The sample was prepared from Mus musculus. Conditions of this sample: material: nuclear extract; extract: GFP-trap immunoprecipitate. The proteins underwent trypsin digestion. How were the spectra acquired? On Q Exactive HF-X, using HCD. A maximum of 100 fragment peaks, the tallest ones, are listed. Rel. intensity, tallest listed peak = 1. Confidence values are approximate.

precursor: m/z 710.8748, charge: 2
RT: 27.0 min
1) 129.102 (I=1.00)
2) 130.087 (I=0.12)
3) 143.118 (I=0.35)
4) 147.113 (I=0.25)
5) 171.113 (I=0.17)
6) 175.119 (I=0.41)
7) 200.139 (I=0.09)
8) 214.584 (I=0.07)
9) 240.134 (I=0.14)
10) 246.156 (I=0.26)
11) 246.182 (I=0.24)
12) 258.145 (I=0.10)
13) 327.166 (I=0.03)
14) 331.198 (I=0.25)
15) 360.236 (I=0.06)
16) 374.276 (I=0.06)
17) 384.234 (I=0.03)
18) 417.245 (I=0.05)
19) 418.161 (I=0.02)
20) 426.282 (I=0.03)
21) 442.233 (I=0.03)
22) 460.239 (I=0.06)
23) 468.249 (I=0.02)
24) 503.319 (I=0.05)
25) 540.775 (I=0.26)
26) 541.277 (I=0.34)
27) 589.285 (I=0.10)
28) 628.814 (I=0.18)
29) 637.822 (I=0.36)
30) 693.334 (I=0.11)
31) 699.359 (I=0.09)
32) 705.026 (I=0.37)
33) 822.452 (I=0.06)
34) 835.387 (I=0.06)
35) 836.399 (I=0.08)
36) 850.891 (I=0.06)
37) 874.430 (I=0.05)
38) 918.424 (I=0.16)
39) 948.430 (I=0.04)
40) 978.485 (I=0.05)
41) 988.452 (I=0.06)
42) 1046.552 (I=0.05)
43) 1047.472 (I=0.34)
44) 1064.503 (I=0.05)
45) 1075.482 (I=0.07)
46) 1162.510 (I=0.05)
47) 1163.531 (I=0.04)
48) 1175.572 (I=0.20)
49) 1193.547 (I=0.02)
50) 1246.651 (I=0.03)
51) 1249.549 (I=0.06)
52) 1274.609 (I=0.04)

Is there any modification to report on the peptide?
None to report.

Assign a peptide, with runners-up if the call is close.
{"NIREFEEEKVK": 0.99}

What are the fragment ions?
y1-H2O: 129.10
y1-NH3: 130.09
y1: 147.11
a2: 200.14
y2: 246.18
y3: 374.28
b3: 384.23
y4: 503.32
b10-H2O++: 628.81
b10++: 637.82
b7: 918.42
b8: 1047.47
b9: 1175.57

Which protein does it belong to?
Structural maintenance of chromosomes protein 1A (Smc1a, Q9CU62), residues 788 to 798.

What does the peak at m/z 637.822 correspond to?
m/z 637.822 = b10++; the first 10 residues (NIREFEEEKV), charge 2+.

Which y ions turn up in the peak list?
y1, y2, y3 and y4.

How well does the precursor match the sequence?
theoretical_mz=710.8752; error=-0.5 ppm.